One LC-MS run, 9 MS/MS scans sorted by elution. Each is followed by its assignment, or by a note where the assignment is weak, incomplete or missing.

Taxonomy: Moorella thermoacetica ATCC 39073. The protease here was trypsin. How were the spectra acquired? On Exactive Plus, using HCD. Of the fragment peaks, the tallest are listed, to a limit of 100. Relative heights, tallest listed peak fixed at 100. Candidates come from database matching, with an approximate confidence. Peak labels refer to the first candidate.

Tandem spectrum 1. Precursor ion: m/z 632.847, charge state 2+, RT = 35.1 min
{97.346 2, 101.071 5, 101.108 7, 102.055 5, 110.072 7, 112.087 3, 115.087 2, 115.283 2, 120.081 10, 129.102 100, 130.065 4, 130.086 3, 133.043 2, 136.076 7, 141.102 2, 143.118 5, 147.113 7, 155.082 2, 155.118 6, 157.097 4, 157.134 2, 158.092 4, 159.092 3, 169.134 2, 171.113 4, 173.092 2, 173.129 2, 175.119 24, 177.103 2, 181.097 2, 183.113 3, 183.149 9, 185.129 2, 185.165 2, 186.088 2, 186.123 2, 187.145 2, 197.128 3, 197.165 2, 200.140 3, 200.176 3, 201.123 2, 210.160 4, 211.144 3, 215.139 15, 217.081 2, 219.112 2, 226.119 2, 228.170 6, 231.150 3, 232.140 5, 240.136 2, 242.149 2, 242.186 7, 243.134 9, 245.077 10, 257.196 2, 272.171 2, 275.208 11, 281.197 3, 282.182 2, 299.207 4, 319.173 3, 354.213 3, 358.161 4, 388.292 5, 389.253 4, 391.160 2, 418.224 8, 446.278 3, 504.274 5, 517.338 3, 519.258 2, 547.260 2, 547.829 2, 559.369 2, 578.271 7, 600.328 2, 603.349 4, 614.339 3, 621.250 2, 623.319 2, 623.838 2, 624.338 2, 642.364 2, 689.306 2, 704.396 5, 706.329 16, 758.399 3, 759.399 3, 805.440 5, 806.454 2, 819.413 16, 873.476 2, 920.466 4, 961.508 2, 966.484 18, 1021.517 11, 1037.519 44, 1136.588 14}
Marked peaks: 175.119 [y1 +R]; 319.173 [y3 +GS]; 578.271 [y5 +C[Carbamidomethyl]V]; 706.329 [y6 +Q]; 819.413 [y7 +I]; 966.484 [y8 +F]; 1037.519 [y9 +A]; 519.258 [y9 2+]; 1136.588 [y10 +V]; 228.170 [b2 +KV]; 299.207 [b3 +A]; 446.278 [b4 +F]; 158.092 [y1-NH3]; 689.306 [y6-NH3]; 210.160 [b2-H2O]; 211.144 [b2-NH3]; 281.197 [b3-H2O]; 282.182 [b3-NH3]; 101.108 [a1]; 200.176 [a2]; 623.838 [parent-H2O 2+]; 624.338 [parent-NH3 2+]; 101.071 [immonium Q]; 112.087 [immonium R-NH3]; 120.081 [immonium F]; 133.043 [immonium C(cam)]
Ranked matches:
1. KVAFIQC[Carbamidomethyl]VGSR (confidence 0.99)
PTMs: carbamidomethylation on C7; Order taken from the database: C7-V8, G9-S10

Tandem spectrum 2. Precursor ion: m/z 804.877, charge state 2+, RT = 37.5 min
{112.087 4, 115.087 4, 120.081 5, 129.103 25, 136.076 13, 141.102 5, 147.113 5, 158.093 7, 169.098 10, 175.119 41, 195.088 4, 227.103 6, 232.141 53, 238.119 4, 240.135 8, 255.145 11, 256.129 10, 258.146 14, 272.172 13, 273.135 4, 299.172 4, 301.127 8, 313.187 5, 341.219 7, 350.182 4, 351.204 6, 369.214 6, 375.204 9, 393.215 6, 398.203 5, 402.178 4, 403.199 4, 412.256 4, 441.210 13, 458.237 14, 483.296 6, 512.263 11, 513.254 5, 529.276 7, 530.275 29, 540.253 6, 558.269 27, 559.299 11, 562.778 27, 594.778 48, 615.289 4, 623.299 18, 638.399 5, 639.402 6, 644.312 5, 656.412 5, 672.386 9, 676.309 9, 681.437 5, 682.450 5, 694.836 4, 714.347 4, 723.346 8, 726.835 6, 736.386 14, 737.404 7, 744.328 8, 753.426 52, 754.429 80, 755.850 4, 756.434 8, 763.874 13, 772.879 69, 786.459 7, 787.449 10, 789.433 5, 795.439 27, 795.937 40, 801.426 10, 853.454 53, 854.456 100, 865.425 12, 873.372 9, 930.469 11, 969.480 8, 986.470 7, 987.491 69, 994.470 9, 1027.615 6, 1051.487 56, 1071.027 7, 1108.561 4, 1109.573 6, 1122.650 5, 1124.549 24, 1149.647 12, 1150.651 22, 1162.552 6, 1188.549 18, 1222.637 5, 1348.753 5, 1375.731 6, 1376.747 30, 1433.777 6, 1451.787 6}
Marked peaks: 175.119 [y1 +R]; 272.172 [y2 +P]; 623.299 [y5 +GFM[Oxidation]]; 736.386 [y6 +I]; 865.425 [y7 +E]; 994.470 [y8 +E]; 1051.487 [y9 +G]; 1188.549 [y10 +H]; 594.778 [y10 2+]; 676.309 [y11 2+ +Y]; 726.835 [y12 2+ +T]; 258.146 [b3 +VGT]; 558.269 [b5 +YH]; 615.289 [b6 +G]; 744.328 [b7 +E]; 873.372 [b8 +E]; 986.470 [b9 +I]; 158.093 [y1-NH3]; 255.145 [y2-NH3]; 402.178 [y3-NH3]; 559.299 [y5-CH4SO]; 672.386 [y6-CH4SO]; 801.426 [y7-CH4SO]; 930.469 [y8-CH4SO]; 987.491 [y9-CH4SO]; 1124.549 [y10-CH4SO]; 562.778 [y10-CH4SO 2+]; 644.312 [y11-CH4SO 2+]; 694.836 [y12-CH4SO 2+]; 240.135 [b3-H2O]; 403.199 [b4-H2O]; 540.253 [b5-H2O]; 129.103 [a2]; 530.275 [a5]; 772.879 [parent-CH4SO 2+]; 112.087 [immonium R-NH3]; 120.081 [immonium F]; 136.076 [immonium Y]
Ranked matches:
1. VGTYHGEEIGFM[Oxidation]PR (confidence 0.99)
PTMs: oxidation on M12; Order taken from the database: V1-G2, G10-M12
Likely interfering peptide: PASIIRDPNLAPEGR, charge 2, m/z 803.44; its peaks: 169.098 [b2]; 232.141 [y2]; 256.129 [b3]; 369.214 [b4]; 458.237 [y4]; 529.276 [y5]; 638.399 [b6]; 753.426 [b7]; 853.454 [y8]

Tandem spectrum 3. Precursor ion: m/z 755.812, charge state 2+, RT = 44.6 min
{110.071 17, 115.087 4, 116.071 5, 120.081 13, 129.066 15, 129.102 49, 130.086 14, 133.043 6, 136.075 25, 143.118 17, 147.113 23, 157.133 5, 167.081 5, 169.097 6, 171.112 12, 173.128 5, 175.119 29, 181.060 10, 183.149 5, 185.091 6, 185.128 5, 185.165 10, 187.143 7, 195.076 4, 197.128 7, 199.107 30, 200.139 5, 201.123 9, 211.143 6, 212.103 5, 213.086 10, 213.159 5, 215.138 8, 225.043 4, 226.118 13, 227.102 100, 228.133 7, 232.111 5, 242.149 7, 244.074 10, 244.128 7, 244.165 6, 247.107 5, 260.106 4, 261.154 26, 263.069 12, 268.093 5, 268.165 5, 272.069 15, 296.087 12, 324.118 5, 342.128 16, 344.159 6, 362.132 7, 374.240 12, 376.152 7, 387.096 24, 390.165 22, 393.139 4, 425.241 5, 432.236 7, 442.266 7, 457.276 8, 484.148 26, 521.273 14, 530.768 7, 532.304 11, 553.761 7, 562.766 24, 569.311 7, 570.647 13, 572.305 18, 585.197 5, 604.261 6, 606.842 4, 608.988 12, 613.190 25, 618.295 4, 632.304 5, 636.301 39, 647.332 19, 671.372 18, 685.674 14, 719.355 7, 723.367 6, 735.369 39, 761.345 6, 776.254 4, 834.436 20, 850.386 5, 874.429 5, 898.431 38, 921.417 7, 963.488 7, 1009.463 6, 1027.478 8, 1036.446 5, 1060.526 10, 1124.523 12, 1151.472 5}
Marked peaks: 147.113 [y1 +K]; 261.154 [y2 +N]; 374.240 [y3 +L]; 521.273 [y4 +M[Oxidation]]; 636.301 [y5 +D]; 735.369 [y6 +V]; 898.431 [y7 +Y]; 1027.478 [y8 +E]; 1124.523 [y9 +P]; 562.766 [y9 2+]; 272.069 [b2 +[Gln->pyro-Glu]-QC[Carbamidomethyl]]; 387.096 [b3 +D]; 484.148 [b4 +P]; 613.190 [b5 +E]; 776.254 [b6 +Y]; 129.102 [y1-H2O]; 130.086 [y1-NH3]; 244.128 [y2-NH3]; 457.276 [y4-CH4SO]; 572.305 [y5-CH4SO]; 618.295 [y5-H2O]; 671.372 [y6-CH4SO]; 834.436 [y7-CH4SO]; 1009.463 [y8-H2O]; 1060.526 [y9-CH4SO]; 530.768 [y9-CH4SO 2+]; 553.761 [y9-H2O 2+]; 244.074 [a2]; 585.197 [a5]; 324.118 [int DPE-H2O]; 342.128 [int DPE]; 376.152 [int DM[Oxidation]L]; 390.165 [int PEY]; 604.261 [int PEYVD]; 133.043 [immonium C(cam)]; 136.075 [immonium Y]
Ranked matches:
1. [Gln->pyro-Glu]-QC[Carbamidomethyl]DPEYVDM[Oxidation]LNK (confidence 0.99)
PTMs: cyclisation to pyroglutamate on the N-terminus, carbamidomethylation on C2 and oxidation on M9; Protein: Zinc-finger protein (Moth_1192, Q2RJ83); Order taken from the database: Q1-C2

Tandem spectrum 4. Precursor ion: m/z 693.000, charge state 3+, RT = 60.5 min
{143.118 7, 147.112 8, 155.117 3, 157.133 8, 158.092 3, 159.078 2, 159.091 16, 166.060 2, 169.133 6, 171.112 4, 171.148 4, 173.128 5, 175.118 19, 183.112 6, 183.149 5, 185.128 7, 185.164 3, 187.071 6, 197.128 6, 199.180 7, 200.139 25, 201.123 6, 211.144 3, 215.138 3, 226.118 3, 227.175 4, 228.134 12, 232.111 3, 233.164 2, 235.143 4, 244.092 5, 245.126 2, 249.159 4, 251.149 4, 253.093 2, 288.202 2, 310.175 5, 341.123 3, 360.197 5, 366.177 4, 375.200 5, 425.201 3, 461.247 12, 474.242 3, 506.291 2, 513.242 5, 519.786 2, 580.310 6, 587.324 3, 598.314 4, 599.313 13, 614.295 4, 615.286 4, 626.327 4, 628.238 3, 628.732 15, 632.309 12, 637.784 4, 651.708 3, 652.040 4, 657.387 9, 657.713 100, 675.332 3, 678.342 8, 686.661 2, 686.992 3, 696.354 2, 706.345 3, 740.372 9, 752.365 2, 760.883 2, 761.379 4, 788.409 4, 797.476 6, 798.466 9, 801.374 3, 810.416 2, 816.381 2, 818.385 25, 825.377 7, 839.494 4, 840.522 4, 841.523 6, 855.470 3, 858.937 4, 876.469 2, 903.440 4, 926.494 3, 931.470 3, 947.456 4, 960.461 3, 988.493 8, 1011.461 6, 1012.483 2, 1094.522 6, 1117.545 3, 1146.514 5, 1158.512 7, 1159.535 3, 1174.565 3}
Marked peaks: nothing assigned
Ranked matches: no reliable match

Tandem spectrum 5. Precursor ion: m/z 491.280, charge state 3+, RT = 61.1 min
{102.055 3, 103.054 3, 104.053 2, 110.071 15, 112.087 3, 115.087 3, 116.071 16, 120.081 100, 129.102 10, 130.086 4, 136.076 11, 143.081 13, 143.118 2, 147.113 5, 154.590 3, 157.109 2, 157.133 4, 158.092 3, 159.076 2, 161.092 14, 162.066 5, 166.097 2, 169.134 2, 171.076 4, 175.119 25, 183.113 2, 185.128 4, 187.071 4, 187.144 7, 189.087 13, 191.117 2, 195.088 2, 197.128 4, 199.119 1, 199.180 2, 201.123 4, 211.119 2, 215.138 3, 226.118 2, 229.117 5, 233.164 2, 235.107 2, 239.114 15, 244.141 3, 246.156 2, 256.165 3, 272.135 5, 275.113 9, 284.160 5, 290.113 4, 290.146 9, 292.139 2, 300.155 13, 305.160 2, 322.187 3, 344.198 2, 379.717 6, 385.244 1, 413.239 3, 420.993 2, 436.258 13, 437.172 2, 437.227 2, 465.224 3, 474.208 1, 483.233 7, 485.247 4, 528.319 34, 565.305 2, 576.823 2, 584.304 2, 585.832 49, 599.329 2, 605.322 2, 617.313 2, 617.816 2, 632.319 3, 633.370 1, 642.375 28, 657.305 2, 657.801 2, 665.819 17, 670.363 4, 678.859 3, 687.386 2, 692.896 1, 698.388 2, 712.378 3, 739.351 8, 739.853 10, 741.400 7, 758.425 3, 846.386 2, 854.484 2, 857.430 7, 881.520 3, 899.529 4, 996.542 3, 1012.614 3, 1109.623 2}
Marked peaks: 175.119 [y1 +R]; 290.146 [y2 +D]; 687.386 [y6]; 344.198 [y6 2+]; 758.425 [y7 +A]; 379.717 [y7 2+]; 436.258 [y8 2+ +I]; 528.319 [y10 2+ +AL]; 585.832 [y11 2+ +D]; 642.375 [y12 2+ +I]; 692.896 [y13 2+ +T]; 189.087 [b2 +ST]; 157.109 [y1-H2O]; 158.092 [y1-NH3]; 272.135 [y2-H2O]; 599.329 [y5-NH3]; 670.363 [y6-NH3]; 741.400 [y7-NH3]; 854.484 [y8-NH3]; 576.823 [y11-H2O 2+]; 633.370 [y12-H2O 2+]; 171.076 [b2-H2O]; 284.160 [b3-H2O]; 161.092 [a2]; 256.165 [int IAA]; 300.155 [int IDA]; 413.239 [int IDAL]; 112.087 [immonium R-NH3]
Ranked matches:
1. STIDALIAAGLRDR (confidence 0.99)
PTMs: none; Order taken from the database: A5-L6, A9-R12

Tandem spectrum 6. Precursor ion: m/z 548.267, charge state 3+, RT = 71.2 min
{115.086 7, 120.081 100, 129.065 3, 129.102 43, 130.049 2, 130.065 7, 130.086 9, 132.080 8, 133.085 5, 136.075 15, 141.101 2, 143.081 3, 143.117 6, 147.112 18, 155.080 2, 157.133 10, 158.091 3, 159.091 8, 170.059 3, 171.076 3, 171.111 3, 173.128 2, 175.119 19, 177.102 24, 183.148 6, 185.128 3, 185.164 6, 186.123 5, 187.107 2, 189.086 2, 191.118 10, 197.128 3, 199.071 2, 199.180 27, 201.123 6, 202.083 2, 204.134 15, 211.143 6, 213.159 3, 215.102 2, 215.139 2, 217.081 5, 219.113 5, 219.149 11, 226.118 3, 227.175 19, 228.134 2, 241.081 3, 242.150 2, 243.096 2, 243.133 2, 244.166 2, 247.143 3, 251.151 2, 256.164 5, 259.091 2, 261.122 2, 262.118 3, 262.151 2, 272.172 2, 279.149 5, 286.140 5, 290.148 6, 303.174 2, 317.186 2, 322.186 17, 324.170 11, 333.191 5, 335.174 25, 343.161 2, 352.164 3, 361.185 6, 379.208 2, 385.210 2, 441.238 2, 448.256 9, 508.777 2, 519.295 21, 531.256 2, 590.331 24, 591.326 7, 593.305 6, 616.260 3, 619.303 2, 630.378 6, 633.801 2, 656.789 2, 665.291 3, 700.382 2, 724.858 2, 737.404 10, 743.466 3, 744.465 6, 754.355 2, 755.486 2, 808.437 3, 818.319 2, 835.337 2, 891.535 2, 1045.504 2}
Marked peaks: 147.112 [y1 +K]; 204.134 [y2 +G]; 335.174 [y3 +M]; 448.256 [y4 +I]; 519.295 [y5 +A]; 590.331 [y6 +A]; 737.404 [y7 +F]; 808.437 [y8 +A]; 247.143 [b2 +VF]; 361.185 [b3 +N]; 835.337 [b7]; 129.102 [y1-H2O]; 130.086 [y1-NH3]; 186.123 [y2-H2O]; 187.107 [y2-NH3]; 818.319 [b7-NH3]; 219.149 [a2]; 333.191 [a3]; 256.164 [int AAI]; 290.148 [int AFA]; 120.081 [immonium F]
Ranked matches:
1. VFNSEEEAFAAIMGK (confidence 0.90)
PTMs: none; Order taken from the database: V1-F2, S4-E7

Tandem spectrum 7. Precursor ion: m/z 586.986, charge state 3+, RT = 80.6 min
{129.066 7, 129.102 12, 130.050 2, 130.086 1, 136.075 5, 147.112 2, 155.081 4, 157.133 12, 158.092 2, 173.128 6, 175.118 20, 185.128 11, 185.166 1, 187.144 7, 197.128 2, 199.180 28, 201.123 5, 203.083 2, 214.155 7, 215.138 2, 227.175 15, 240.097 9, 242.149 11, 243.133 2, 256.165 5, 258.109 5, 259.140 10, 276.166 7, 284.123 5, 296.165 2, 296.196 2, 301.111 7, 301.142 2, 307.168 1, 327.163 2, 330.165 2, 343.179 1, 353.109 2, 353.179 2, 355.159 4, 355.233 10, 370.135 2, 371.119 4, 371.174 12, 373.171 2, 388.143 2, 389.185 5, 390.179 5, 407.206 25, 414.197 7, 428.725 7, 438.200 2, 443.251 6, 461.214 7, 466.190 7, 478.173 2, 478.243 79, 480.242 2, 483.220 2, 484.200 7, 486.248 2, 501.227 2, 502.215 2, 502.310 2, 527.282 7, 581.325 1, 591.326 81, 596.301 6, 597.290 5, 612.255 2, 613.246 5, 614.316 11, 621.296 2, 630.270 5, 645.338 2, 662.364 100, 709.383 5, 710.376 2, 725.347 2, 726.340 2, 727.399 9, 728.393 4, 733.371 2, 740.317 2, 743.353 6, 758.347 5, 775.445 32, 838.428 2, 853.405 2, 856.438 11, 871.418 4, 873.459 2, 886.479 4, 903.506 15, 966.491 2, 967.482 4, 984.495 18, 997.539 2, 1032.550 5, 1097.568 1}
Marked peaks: 175.118 [y1 +R]; 276.166 [y2 +T]; 407.206 [y3 +M]; 478.243 [y4 +A]; 591.326 [y5 +I]; 296.165 [y5 2+]; 662.364 [y6 +A]; 775.445 [y7 +L]; 903.506 [y8 +Q]; 1032.550 [y9 +E]; 227.175 [b2 +IL]; 355.233 [b3 +Q]; 527.282 [b5 +GD]; 614.316 [b6 +S]; 727.399 [b7 +L]; 856.438 [b8 +E]; 984.495 [b9 +Q]; 158.092 [y1-NH3]; 259.140 [y2-NH3]; 390.179 [y3-NH3]; 461.214 [y4-NH3]; 645.338 [y6-NH3]; 886.479 [y8-NH3]; 443.251 [y8-H2O 2+]; 596.301 [b6-H2O]; 597.290 [b6-NH3]; 709.383 [b7-H2O]; 710.376 [b7-NH3]; 838.428 [b8-H2O]; 966.491 [b9-H2O]; 199.180 [a2]; 157.133 [int LA-CO]; 173.128 [int SL-CO]; 185.128 [int LA]; 201.123 [int SL]; 203.083 [int AM]; 214.155 [int LQ-CO]; 215.138 [int LE-CO]; 240.097 [int EQ-H2O]; 242.149 [int LQ]; 243.133 [int LE]; 256.165 [int AIA]; 258.109 [int EQ]; 301.111 [int QGD]; 330.165 [int SLE]; 373.171 [int GDSL]; 388.143 [int QGDS]; 414.197 [int LQGD]
Ranked matches:
1. ILQGDSLEQLAIAMTR (confidence 0.99)
PTMs: none; Protein: DUF2148 domain-containing protein (Moth_1023, Q2RJQ2); Order taken from the database: G4-D5

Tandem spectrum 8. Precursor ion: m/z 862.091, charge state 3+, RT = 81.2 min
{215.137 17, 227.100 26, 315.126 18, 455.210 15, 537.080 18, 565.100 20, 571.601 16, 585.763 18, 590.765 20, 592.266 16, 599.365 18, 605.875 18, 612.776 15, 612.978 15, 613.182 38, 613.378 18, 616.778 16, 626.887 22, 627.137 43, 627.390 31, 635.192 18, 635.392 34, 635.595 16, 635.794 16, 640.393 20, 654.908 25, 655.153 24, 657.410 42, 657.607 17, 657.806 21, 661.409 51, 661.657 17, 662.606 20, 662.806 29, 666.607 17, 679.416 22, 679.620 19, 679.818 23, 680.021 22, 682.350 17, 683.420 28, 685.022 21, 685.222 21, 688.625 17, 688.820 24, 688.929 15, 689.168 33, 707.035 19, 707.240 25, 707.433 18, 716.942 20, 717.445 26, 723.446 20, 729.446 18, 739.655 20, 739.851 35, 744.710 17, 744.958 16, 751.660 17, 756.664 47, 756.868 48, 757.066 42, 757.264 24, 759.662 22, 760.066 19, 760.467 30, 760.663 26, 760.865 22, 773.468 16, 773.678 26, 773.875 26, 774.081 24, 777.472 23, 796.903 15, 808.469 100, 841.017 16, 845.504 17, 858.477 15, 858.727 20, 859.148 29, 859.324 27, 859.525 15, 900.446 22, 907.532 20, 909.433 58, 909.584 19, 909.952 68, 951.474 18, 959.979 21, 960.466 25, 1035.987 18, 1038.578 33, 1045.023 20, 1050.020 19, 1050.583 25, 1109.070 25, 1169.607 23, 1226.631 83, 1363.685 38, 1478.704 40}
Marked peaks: 808.469 [y6]; 907.532 [y7 +V]; 1038.578 [y8 +M]; 1169.607 [y9 +M]; 1226.631 [y10 +G]; 1363.685 [y11 +H]; 682.350 [y11 2+]; 1478.704 [y12 +D]; 739.851 [y12 2+]; 909.433 [y15 2+ +PEL]; 959.979 [y16 2+ +T]; 1045.023 [y18 2+ +GL]; 679.818 [b13 2+]; 900.446 [y15-H2O 2+]; 951.474 [y16-NH3 2+]; 315.126 [b4-H2O]
Ranked matches:
1. ASSSYGLTPELDHGMMVPLYFLR (confidence 0.90)
PTMs: none; Order taken from the database: A1-Y5, G6-L7, P9-L11, P18-R23

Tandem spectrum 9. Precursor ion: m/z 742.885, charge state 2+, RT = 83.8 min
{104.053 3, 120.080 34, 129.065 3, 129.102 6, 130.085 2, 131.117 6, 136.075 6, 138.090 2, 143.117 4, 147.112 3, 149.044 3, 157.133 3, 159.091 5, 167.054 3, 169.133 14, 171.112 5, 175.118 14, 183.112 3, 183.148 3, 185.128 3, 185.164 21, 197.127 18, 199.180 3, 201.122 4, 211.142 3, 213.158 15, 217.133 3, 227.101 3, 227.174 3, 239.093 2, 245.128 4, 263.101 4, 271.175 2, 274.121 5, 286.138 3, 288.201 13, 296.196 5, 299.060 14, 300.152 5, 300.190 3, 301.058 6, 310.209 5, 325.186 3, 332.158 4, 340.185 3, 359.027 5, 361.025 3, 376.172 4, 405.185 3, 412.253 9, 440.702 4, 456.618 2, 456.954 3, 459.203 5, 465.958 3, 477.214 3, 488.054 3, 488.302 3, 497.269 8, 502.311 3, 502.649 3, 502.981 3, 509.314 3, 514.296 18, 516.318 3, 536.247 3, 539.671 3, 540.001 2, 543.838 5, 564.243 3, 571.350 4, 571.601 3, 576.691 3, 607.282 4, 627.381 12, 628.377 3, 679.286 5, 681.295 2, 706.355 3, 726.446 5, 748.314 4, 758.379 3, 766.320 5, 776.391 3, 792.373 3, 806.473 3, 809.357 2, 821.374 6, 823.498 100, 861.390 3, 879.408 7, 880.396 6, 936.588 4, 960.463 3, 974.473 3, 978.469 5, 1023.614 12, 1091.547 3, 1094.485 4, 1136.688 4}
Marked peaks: nothing assigned
Ranked matches: unknown
A peptide near this m/z would explain some peaks: LVSPFMTMALLSLPVLPELR, charge 3, m/z 743.09; its peaks: 175.118 [y1]; 213.158 [b2]; 288.201 [y2]; 300.190 [b3]; 514.296 [y4]; 627.381 [y5]; 726.446 [y6]; 823.498 [y7]; 936.588 [y8]; 1023.614 [y9]